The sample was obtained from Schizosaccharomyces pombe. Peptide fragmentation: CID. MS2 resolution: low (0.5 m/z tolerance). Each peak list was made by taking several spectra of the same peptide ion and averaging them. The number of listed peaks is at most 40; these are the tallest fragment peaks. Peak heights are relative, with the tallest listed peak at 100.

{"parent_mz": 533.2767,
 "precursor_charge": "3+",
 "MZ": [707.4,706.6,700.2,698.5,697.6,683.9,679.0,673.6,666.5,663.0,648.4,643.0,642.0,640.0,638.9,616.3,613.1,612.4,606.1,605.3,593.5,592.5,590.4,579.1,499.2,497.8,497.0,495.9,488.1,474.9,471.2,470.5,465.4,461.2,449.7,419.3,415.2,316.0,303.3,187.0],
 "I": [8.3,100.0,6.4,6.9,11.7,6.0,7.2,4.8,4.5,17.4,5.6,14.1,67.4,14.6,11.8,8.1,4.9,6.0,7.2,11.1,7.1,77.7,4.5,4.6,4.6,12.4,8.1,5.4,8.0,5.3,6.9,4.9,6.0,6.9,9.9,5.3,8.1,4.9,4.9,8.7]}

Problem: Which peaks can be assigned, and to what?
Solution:
- b2, 187.0
- b3, 316.0
- b4, 415.2
- y3, 419.3
- y7++, 449.7
- b9++, 497.0
- b10++, 590.4
- y9++, 592.5
- y4, 605.3
- y10++, 642.0
- b6, 700.2
- y11++, 706.6

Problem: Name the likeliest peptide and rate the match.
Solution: GEEVERPPVWIMR, probability 0.99